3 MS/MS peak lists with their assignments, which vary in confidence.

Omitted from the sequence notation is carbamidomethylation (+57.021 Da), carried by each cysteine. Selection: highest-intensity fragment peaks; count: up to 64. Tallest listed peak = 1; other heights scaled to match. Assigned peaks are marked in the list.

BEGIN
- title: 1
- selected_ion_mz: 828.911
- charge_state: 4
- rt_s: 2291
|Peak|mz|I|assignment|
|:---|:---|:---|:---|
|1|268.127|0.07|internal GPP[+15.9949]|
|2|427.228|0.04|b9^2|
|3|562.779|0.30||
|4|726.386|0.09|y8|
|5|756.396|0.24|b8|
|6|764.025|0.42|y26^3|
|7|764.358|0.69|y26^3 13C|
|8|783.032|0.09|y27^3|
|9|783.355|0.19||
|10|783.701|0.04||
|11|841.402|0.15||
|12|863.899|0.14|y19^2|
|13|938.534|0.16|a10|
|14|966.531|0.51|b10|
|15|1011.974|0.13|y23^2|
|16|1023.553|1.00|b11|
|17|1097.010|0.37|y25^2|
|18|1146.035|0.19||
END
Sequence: DGVRGLTGPIGPP[+15.9949]GPAGAP[+15.9949]GDKGESGP[+15.9949]SGPAGPTGAR (prob. 30%) or anything else (prob. 70%)

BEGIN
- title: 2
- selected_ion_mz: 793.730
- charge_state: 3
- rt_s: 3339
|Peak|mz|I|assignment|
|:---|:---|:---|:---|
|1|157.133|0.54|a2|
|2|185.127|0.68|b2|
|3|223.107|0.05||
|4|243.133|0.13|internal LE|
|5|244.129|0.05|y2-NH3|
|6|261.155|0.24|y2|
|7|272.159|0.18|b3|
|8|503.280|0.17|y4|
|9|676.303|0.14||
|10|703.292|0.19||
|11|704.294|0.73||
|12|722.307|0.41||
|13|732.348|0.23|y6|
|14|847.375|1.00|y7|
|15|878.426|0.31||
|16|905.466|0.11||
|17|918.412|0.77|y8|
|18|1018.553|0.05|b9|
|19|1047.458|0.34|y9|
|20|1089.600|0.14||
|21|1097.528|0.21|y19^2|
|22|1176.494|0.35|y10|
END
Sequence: LASYLDKVQALEEAN[+0.9840]NDLENK picked at isotope +1 (prob. 90%)
Bond coverage: 10 of 20
Protein: Keratin, type I cytoskeletal 9 (KRT9, P35527)
Position in protein: 164-184

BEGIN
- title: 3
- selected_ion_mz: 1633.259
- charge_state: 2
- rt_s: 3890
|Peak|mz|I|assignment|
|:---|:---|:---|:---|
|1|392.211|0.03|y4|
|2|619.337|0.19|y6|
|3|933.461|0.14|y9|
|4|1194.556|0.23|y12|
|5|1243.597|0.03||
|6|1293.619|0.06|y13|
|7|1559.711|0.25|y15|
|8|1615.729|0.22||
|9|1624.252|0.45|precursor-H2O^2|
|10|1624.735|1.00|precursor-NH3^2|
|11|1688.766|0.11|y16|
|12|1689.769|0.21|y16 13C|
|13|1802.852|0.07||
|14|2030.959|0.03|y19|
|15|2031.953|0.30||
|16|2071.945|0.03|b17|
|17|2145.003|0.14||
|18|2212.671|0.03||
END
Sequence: DIEN[+0.9840]QYETQITQIEHEVSSSGQEVQSSAK (prob. 20%) or DIENQYETQITQIEHEVSSSGQEVQSSAK picked at isotope +1 (prob. 20%) or DIENQ[+0.9840]YETQITQIEHEVSSSGQEVQSSAK (prob. 20%) or DIENQYETQ[+0.9840]ITQIEHEVSSSGQEVQSSAK (prob. 20%) or anything else (prob. 20%)

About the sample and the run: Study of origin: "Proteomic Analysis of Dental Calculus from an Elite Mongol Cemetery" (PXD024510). Source species: Homo sapiens. Shotgun palaeoproteomics of ancient human dental calculus from Mongol-era elite individuals in permafrost burials was used to detect dietary proteins, especially milk proteins from yak, horse, cattle and sheep/goat. Calculus from 11 adult individuals was analysed, one run per individual, with no experimental groups. Dental calculus demineralised and proteins extracted by SP3 modified for calculus, trypsin digestion; nanoLC on C18 HSS T3 column, Q Exactive or Q Exactive HF, data-dependent top-12 HCD. The protease used was trypsin.